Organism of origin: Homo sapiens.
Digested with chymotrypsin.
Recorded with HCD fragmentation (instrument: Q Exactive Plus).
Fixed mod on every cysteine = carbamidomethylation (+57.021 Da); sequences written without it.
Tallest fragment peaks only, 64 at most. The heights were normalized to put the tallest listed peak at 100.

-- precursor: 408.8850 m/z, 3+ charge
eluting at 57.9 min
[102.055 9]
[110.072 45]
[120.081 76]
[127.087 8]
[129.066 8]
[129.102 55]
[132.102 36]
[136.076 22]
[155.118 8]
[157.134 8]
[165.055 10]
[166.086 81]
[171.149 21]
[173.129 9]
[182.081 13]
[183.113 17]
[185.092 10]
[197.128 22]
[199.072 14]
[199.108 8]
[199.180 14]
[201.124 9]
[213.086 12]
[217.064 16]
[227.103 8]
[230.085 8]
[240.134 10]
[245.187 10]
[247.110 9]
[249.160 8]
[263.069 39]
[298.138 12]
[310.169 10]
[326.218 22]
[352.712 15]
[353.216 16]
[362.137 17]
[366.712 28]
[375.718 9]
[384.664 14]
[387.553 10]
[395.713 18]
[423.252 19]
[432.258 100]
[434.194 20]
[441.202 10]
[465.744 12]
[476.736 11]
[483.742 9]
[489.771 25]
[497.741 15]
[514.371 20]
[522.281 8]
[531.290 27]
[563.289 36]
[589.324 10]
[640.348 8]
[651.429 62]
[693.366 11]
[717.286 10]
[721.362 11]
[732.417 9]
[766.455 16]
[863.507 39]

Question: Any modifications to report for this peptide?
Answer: Yes. To report: oxidation on M2.

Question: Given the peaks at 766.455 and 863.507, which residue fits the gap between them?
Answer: Spacing 97.052 -> proline (P), residue mass 97.053.

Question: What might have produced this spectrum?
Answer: VM(+15.99)DPDHRLLL (very high)

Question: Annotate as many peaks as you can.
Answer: 132.102 [y1], 245.187 [y2], 514.371 [y4], 651.429 [y5], 326.218 [y5(2+)], 766.455 [y6], 863.507 [y7], 432.258 [y7(2+)], 489.771 [y8(2+)], 563.289 [y9(2+)], 247.110 [b2], 362.137 [b3], 434.194 [b7(2+)], 423.252 [y7-18(2+)], 531.290 [y9-64(2+)], 183.113 [b2-64], 298.138 [b3-64], 387.553 [precursor-64(3+)], 522.281 [DHRL internal], 732.417 [PDHRLL internal], 110.072 [imm(H)]

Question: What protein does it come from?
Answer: AP-3 complex subunit beta-2 (AP3B2, Q13367), residues 297 to 306.

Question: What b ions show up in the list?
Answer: b2, b3 and b7.

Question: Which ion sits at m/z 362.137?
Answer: The ion b3 accounts for m/z 362.137: the first 3 residues (VMD), charge 1+.

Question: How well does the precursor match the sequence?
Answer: Error in ppm: -0.1 (calculated m/z 408.8850).